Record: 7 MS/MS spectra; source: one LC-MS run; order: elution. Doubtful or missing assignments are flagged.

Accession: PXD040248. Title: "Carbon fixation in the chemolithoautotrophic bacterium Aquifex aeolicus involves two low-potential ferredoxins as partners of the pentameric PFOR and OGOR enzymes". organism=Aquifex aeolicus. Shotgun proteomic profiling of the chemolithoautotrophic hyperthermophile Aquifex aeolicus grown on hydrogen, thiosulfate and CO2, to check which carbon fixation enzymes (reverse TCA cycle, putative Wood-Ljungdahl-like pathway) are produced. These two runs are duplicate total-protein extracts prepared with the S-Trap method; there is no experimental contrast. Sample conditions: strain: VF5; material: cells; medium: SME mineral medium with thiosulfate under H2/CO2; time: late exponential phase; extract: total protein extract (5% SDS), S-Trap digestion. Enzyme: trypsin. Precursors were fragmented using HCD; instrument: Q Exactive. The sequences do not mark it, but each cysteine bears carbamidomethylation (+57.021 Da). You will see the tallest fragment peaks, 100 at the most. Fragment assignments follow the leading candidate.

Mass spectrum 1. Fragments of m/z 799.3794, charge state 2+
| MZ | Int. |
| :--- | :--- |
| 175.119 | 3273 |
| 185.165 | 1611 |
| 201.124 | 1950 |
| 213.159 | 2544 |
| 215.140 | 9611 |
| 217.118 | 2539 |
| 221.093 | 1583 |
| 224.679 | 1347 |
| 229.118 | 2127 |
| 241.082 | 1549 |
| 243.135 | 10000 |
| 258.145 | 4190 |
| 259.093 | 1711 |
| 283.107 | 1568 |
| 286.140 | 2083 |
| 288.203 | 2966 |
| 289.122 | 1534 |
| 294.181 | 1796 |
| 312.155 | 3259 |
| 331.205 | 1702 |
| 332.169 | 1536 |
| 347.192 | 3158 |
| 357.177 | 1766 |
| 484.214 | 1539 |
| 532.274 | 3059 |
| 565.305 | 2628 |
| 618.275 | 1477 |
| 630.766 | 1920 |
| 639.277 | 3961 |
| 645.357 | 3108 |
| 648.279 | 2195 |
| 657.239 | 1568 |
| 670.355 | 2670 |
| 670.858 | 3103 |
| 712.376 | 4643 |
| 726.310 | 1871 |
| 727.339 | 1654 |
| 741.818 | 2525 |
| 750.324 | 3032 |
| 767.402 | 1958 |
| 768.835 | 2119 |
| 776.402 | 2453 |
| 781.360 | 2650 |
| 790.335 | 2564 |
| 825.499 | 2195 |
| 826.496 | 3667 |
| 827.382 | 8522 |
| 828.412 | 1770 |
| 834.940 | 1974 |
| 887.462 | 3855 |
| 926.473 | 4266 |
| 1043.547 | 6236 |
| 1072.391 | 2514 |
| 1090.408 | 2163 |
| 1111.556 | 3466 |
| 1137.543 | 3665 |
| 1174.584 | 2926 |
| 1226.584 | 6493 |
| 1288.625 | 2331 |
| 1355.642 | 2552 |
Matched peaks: 175.12 (y1); 215.14 (a2); 243.14 (b2); 331.21 (y3); 565.31 (y5); 712.38 (y6); 926.47 (y8); 1111.56 (y10); 1226.58 (y11); 1355.64 (y12)
Possible identities:
* LEEN[Deamidated]GQVDFSFGVR: 0.90
Mass error: +1.4 ppm
Explained intensity: 28%

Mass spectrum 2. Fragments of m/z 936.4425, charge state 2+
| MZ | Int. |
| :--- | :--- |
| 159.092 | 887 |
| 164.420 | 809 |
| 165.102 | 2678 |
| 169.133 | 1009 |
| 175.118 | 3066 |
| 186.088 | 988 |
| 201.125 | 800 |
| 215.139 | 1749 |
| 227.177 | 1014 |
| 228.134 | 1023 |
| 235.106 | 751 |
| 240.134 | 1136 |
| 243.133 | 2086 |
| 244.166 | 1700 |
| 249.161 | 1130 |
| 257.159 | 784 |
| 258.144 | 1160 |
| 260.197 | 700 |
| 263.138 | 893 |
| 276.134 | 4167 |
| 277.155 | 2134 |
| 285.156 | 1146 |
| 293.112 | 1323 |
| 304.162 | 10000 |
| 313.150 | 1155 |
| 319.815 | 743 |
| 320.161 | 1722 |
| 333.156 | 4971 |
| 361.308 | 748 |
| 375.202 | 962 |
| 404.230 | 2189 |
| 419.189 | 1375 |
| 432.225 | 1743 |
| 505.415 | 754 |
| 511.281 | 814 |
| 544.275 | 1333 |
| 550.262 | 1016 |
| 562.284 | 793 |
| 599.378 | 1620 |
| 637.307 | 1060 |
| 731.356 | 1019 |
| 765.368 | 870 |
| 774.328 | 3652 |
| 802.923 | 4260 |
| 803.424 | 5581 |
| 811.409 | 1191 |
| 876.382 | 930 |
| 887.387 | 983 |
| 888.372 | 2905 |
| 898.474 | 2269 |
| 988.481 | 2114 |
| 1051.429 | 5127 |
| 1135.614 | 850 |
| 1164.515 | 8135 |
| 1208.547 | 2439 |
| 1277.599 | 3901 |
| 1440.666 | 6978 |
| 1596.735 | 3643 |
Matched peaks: 175.12 (y1); 186.09 (int. QG); 227.18 (int. IL); 249.16 (int. YI-CO); 263.14 (int. VY); 276.13 (b2); 277.16 (int. YI); 285.16 (int. QGV); 304.16 (y2); 320.16 (int. GVY); 333.16 (b3); 404.23 (a4); 419.19 (y3); 432.23 (b4); 774.33 (y6); 888.37 (y7); 1051.43 (y8); 1164.52 (y9); 1277.60 (y10); 1440.67 (y11)
Possible identities:
* FQGVYILYNPEEN[Deamidated]ER: 0.99
Mass error: -1.8 ppm
Explained intensity: 55%
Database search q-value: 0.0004

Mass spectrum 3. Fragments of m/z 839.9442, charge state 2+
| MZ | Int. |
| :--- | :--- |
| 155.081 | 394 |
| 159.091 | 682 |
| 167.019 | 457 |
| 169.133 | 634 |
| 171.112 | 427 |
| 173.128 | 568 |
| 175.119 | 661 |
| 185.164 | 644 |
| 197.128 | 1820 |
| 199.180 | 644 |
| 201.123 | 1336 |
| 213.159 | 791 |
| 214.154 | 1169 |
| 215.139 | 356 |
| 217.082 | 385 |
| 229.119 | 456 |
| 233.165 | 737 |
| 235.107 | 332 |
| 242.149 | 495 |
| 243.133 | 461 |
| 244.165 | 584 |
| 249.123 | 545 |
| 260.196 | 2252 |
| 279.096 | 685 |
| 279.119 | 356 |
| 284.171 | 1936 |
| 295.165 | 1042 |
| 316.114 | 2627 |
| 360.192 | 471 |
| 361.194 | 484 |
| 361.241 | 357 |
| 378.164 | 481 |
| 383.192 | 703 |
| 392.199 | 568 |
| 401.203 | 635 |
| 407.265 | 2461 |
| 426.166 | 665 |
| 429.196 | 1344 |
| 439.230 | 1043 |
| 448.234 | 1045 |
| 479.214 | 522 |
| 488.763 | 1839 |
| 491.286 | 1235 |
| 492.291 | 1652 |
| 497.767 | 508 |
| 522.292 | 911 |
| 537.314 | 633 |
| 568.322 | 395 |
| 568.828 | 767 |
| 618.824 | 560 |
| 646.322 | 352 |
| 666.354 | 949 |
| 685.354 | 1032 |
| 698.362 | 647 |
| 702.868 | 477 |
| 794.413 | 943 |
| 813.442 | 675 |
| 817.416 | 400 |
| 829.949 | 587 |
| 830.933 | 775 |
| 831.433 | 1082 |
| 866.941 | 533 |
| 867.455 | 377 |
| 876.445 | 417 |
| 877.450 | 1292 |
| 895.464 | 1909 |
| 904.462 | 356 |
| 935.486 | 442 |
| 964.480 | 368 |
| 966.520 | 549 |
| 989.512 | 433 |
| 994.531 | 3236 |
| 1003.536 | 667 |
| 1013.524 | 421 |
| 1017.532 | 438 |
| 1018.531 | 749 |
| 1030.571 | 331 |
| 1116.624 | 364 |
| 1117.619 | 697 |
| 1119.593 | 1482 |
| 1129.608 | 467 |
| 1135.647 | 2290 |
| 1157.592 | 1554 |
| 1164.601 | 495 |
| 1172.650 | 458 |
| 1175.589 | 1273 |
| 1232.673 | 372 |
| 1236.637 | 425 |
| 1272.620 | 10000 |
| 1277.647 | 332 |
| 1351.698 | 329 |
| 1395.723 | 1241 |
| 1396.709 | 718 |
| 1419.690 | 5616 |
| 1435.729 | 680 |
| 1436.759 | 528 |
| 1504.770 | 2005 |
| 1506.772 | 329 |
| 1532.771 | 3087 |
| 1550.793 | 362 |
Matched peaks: 155.08 (int. PG); 173.13 (int. TV-CO); 201.12 (int. TV); 229.12 (int. VE); 260.20 (y2); 279.10 (int. YD); 284.17 (b2); 378.16 (int. VYD); 383.19 (int. PGVE); 407.27 (y3); 426.17 (int. YDF); 439.23 (b8-H2O^2+); 448.23 (b8^2+); 479.21 (int. TVYD); 488.76 (b9-H2O^2+); 497.77 (b9^2+); 522.29 (y4); 537.31 (b5); 666.35 (b6); 685.35 (y5); 698.36 (y12^2+); 794.41 (b7); 830.93 (precursor-H2O^2+); 831.43 (precursor-NH3^2+); 867.46 (y7-H2O); 877.45 (b8-H2O); 895.46 (b8); 994.53 (b9); 1013.52 (y8); 1157.59 (b10); 1272.62 (b11); 1395.72 (y12); 1419.69 (b12); 1504.77 (a13); 1532.77 (b13)
Possible identities:
* [Formyl]-VRPGVEQTVYDFIK: 0.50

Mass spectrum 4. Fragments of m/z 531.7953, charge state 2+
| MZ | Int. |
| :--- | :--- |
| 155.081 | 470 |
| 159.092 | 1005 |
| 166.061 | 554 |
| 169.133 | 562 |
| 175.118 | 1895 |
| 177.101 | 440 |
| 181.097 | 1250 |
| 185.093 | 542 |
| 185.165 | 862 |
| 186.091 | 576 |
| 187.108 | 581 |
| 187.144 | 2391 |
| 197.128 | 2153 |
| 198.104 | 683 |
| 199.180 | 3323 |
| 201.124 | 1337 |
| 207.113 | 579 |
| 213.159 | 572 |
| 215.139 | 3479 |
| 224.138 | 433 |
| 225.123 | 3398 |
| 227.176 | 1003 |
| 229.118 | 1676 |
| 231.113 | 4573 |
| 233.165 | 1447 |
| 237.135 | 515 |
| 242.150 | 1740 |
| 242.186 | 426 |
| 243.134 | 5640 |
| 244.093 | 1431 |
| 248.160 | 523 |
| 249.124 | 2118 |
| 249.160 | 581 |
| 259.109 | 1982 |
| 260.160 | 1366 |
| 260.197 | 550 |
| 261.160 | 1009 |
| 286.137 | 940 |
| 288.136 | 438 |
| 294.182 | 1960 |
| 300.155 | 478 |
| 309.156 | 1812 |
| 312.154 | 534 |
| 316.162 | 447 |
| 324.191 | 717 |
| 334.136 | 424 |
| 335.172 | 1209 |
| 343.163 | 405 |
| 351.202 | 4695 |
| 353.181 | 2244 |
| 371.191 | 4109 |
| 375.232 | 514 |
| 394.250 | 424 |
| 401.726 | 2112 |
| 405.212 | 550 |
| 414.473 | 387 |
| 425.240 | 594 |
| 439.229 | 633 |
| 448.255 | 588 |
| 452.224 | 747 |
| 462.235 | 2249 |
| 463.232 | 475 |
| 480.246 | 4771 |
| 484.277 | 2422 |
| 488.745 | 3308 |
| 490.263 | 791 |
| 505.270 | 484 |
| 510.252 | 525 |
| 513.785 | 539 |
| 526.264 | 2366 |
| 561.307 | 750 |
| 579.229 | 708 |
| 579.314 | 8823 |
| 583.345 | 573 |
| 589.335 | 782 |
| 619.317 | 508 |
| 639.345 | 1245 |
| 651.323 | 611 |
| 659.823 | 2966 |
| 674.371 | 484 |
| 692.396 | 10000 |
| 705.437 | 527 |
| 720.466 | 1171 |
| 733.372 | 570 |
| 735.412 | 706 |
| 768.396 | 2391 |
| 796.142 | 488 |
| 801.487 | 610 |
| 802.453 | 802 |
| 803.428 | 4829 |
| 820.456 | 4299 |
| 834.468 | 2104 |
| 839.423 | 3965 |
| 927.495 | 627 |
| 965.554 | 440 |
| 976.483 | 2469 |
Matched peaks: 185.17 (int. LV-CO); 201.12 (int. VE-CO); 213.16 (int. LV); 215.14 (a2); 225.12 (b2-H2O); 229.12 (int. VE); 242.15 (int. LQ); 243.13 (b2); 286.14 (int. VEG); 294.18 (y2); 351.20 (y3); 353.18 (b3-H2O); 371.19 (b3); 401.73 (y7-H2O^2+); 462.24 (y4-H2O); 480.25 (y4); 484.28 (b4); 561.31 (y5-H2O); 579.31 (y5); 583.35 (b5); 692.40 (y6); 802.45 (y7-H2O); 803.43 (y7-NH3); 820.46 (y7)
Possible identities:
* [Formyl]-TLQLVEGFK: 0.85
Mass error: +0.3 ppm
Explained intensity: 49%
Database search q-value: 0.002

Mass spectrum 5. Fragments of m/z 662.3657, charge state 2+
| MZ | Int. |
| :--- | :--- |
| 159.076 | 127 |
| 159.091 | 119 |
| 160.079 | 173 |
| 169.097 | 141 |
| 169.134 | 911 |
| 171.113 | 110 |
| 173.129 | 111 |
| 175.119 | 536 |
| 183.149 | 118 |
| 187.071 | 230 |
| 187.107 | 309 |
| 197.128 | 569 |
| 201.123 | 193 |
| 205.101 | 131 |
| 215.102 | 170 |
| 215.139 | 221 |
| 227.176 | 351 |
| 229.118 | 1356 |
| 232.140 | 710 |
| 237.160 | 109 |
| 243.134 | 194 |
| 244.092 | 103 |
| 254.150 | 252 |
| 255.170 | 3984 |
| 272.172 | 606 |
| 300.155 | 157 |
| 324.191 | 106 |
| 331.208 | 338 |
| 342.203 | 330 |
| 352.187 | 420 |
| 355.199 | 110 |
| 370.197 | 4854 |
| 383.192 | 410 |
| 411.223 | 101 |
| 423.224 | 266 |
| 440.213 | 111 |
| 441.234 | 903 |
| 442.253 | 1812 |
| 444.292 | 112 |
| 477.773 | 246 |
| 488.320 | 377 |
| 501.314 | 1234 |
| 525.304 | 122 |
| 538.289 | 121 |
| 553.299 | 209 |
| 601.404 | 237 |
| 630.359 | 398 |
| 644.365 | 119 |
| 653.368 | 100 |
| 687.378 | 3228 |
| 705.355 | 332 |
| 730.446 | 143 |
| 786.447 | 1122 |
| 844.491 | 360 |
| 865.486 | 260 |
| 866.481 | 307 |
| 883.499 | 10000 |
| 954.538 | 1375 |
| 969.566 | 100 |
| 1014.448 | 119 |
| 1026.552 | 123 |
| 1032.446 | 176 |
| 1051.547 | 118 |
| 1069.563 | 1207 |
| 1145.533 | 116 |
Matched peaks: 159.08 (int. DA-CO); 169.10 (int. AP); 169.13 (int. PV-CO); 171.11 (int. GL); 175.12 (y1); 187.07 (int. DA); 197.13 (int. PV); 201.12 (int. LD-CO); 227.18 (a2); 229.12 (int. LD); 232.14 (y2); 237.16 (b2-H2O); 244.09 (int. GEG); 254.15 (int. PVG); 255.17 (b2); 300.16 (int. LDA); 331.21 (y3); 342.20 (a3); 352.19 (b3-H2O); 370.20 (b3); 383.19 (int. DAPV); 423.22 (b4-H2O); 440.21 (int. PVGEG); 441.23 (b4); 442.25 (y9^2+); 444.29 (y4); 477.77 (y10^2+); 501.31 (y5); 538.29 (b5); 553.30 (int. PVGEGL); 630.36 (y6); 653.37 (precursor-H2O^2+); 687.38 (y7); 786.45 (y8); 865.49 (y9-H2O); 866.48 (y9-NH3); 883.50 (y9); 954.54 (y10); 1051.55 (y11-H2O); 1069.56 (y11)
Possible identities:
* [Formyl]-ILDAPVGEGLVGR: 0.60

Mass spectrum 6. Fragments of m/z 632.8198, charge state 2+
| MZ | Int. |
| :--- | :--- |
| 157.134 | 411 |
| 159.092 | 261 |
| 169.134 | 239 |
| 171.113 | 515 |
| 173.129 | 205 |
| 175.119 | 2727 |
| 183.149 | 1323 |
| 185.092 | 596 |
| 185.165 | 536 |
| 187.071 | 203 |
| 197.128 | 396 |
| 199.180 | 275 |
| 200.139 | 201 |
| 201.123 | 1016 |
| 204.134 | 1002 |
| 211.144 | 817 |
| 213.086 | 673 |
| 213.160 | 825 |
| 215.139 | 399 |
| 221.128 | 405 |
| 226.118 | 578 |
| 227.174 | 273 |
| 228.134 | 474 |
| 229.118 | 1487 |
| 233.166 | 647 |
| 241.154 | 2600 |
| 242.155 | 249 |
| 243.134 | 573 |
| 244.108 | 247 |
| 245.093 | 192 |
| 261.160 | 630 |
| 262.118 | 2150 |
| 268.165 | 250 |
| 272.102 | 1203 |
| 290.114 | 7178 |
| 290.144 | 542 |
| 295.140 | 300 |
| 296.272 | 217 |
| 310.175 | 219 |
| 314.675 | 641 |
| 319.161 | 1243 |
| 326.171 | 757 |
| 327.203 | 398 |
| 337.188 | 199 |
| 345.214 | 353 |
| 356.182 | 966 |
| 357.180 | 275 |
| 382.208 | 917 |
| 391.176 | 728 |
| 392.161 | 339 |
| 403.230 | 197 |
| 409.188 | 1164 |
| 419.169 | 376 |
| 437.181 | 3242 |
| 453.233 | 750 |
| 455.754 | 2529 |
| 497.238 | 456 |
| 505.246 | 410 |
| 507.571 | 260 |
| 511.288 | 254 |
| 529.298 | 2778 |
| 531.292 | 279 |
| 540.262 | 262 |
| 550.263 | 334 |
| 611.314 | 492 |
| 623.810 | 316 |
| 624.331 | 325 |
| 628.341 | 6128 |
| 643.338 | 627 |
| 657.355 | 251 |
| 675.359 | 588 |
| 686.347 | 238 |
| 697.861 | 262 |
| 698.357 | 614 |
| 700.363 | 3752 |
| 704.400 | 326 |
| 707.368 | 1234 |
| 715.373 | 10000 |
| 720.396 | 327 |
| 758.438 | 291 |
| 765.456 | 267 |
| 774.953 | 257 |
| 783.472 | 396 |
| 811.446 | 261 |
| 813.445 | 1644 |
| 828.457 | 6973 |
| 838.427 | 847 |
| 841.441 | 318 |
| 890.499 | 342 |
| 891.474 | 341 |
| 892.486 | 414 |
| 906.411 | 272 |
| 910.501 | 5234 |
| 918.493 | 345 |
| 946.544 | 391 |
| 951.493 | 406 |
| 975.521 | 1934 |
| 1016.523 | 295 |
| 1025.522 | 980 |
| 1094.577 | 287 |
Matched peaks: 173.13 (int. LS-CO); 175.12 (y1); 185.09 (int. SP); 201.12 (int. LS); 226.12 (int. PQ); 229.12 (int. ID); 233.17 (int. FL-CO); 261.16 (int. FL); 262.12 (a2); 272.10 (b2-H2O); 290.11 (b2); 290.14 (y2); 314.68 (y5^2+); 403.23 (y3); 409.19 (a3); 419.17 (b3-H2O); 437.18 (b3); 531.29 (y4); 550.26 (b4); 611.31 (y5-NH3); 623.81 (precursor-H2O^2+); 628.34 (y5); 715.37 (y6); 828.46 (y7); 975.52 (y8)
Possible identities:
* [Formyl]-NFFLSPQIDR: 0.85
Mass error: +0.2 ppm
Explained intensity: 50%
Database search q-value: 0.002

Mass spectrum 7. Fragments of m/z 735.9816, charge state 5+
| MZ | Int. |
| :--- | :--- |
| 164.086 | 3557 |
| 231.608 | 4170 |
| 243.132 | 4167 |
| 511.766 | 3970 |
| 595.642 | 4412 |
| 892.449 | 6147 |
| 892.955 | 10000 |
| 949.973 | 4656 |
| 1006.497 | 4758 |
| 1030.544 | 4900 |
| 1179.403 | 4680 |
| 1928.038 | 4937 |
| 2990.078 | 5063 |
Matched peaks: 511.77 (b9^2+); 892.45 (y15^2+); 892.96 (y15^2+ 13C); 949.97 (y16^2+); 1006.50 (y17^2+)
Possible identities:
* EAIPHDFIVELEAVVIDPASGEIRPFQELM[Oxidation]HR isolated at M+2: 0.60